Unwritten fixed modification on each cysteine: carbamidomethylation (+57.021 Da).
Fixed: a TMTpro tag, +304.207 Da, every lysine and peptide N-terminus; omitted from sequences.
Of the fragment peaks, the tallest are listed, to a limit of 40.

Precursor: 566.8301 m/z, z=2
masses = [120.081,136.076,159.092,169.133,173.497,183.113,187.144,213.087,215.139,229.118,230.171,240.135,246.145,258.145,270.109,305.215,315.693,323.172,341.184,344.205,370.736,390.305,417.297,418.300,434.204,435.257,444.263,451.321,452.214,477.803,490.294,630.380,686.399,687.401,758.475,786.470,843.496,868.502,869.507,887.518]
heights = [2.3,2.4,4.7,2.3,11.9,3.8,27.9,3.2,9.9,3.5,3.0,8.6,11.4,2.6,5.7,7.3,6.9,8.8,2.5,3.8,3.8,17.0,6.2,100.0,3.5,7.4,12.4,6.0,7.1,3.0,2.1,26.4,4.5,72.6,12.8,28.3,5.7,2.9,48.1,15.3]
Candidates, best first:
#1 LPDGVTIN (0.98)
Modified residues: only the fixed ones
Molecular formula: C44[13C]7H86N10[15N]2O16
Monoisotopic mass: 1131.6460 Da
Explained intensity: 77%
Bond coverage: 5 of 7
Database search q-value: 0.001
Protein: Integrin beta-1 (Itgb1, P09055)
Residues: 389-396
Organism: Mus musculus
Termini: one end was not made by the enzyme
Annotation:
ion	m/z
int(TI-CO)	187.144
int(PD)	213.087
int(TI)	215.139
y2-NH3	229.118
int(GVT-H2O)	240.135
y2	246.145
int(GVT)	258.145
int(PDG)	270.109
whole tag	305.215
a1	390.305
b1	418.300
b3	630.380
b4	687.401
a5	758.475
b5	786.470
b6-H2O	869.507
b6	887.518

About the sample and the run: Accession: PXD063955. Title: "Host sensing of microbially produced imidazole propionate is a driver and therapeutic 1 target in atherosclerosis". This sample is of Mus musculus origin. The digest was prepared with trypsin. Instrument: Orbitrap Fusion; fragmentation: HCD.